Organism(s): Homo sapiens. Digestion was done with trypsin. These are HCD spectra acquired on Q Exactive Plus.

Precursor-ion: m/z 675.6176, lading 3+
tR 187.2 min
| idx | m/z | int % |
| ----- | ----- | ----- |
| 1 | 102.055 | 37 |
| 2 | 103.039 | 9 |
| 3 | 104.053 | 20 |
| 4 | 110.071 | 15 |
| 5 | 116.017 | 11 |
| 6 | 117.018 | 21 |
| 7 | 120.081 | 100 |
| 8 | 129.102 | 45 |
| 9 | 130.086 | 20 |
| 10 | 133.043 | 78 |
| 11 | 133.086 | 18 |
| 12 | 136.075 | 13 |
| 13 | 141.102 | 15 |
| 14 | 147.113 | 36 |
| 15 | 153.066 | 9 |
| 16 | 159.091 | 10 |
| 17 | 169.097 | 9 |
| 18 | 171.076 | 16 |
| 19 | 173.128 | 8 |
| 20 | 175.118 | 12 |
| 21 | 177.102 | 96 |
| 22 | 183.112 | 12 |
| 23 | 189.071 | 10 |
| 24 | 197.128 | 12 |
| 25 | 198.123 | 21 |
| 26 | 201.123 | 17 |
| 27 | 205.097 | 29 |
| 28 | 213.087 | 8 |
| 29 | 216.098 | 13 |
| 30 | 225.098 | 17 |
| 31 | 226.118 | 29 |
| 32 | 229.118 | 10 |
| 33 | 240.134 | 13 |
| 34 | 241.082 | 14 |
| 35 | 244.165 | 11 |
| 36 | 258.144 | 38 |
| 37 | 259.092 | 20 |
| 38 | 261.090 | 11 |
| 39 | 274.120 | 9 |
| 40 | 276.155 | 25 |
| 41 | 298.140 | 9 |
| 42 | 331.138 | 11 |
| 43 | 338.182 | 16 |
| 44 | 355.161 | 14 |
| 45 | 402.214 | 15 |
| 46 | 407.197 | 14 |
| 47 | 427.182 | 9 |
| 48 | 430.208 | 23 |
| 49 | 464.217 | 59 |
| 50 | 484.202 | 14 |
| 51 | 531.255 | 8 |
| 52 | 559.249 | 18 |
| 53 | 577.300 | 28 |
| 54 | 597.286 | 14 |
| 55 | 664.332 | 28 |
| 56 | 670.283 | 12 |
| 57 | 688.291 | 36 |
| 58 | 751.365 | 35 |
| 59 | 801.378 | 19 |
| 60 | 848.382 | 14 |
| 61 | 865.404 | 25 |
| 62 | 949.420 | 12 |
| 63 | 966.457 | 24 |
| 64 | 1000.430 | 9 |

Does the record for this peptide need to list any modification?
Yes. Modification list: phosphorylation on S4 and carbamidomethylation on C9.

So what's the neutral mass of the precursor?
Computed: 2023.831 Da. Method: (m/z − 1.00728) × 3.

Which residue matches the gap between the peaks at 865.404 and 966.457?
The residue matching the gap of 101.053 is threonine (T), residue mass 101.048.

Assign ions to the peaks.
y1 +K 147.113 | y2 +E 276.155 | y3 +M 407.197 | y4 +G 464.217 | y5 +L 577.300 | y6 +S 664.332 | y7 +S 751.365 | y8 +N 865.404 | y9 +T 966.457 | b2 +GF 205.097 | y1-H2O 129.102 | y1-NH3 130.086 | y2-H2O 258.144 | y8-NH3 848.382 | y9-NH3 949.420 | b4-H3PO4 331.138 | b5-H3PO4 430.208 | b6-H3PO4 559.249 | b7-H3PO4 688.291 | b8-H3PO4 801.378 | a2 177.102 | int. SL-CO 173.128 | int. SL-H2O 183.112 | int. GM 189.071 | int. SL 201.123 | int. TN 216.098 | int. VE 229.118 | int. EE-H2O 241.082 | int. EE 259.092 | int. ME 261.090 | int. LC(+57.02) 274.120 | imm E 102.055 | imm M 104.053 | imm F 120.081 | imm C(cam) 133.043

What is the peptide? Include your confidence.
GFGS(+79.97)VEELC(+57.02)TNSSLGMEK [0.99]

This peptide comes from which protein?
DNA excision repair protein ERCC-6-like (ERCC6L, Q2NKX8), residues 817 to 834.

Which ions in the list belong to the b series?
b2.